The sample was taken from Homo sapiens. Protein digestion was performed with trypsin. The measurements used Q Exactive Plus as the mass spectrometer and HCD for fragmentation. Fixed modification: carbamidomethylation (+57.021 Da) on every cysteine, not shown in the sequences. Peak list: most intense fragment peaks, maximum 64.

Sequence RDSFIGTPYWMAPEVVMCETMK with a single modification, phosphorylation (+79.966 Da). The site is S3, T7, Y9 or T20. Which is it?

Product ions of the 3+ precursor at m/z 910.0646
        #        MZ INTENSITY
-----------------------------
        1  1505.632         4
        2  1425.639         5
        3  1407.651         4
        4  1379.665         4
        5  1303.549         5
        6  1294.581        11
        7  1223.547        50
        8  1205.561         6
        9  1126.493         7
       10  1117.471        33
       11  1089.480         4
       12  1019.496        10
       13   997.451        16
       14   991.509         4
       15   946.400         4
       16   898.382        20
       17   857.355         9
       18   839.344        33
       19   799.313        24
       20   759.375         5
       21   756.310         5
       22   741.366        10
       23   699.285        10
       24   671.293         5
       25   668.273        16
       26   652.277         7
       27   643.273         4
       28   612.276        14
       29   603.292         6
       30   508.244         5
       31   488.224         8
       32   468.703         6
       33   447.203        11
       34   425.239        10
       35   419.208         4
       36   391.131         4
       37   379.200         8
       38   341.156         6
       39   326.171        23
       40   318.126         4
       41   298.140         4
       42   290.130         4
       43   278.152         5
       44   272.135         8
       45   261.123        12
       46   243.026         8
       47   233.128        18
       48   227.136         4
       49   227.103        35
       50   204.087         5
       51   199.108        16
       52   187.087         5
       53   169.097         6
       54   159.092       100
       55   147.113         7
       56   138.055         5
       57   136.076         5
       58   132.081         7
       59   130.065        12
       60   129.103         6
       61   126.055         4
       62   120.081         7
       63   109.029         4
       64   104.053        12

Putting the modification on S3 matches b5 at 699.285 and b6 at 756.310; putting it on T7 does not. Ion evidence (b5 at 699.285 and b6 at 756.310) fits S3, not Y9. The signal assigned to y6 at 799.313, b9 at 1117.471 and y10 at 1223.547 is compatible with S3 and not with T20. It is on S3, making the peptide RDS(ph)FIGTPYWMAPEVVMCETMK.

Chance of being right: 0.99
Fragment annotation: 104.053 = imm M, 120.081 = imm F, 129.103 = y1-H2O, 136.076 = imm Y, 147.113 = y1, 159.092 = imm W, 169.097 = int. AP, 199.108 = int. TP, 227.103 = int. PE, 261.123 = y2-NH3, 272.135 = b2, 278.152 = y2, 290.130 = int. WM-CO, 298.140 = int. APE, 318.126 = int. WM, 326.171 = int. PEV, 341.156 = b3-H3PO4, 379.200 = y3, 425.239 = int. PEVV, 447.203 = int. PYW, 468.703 = b8-H2O++, 488.224 = b4-H3PO4, 508.244 = y4, 603.292 = b10-H3PO4++, 612.276 = y10++, 643.273 = b10-H2O++, 652.277 = b10++, 668.273 = y5, 671.293 = a5, 699.285 = b5, 756.310 = b6, 759.375 = b7-H3PO4, 799.313 = y6, 839.344 = b7-H2O, 857.355 = b7, 898.382 = y7, 997.451 = y8, 1019.496 = b9-H3PO4, 1089.480 = a9, 1117.471 = b9, 1126.493 = y9, 1223.547 = y10, 1294.581 = y11, 1303.549 = b10, 1407.651 = b12-H3PO4, 1505.632 = b12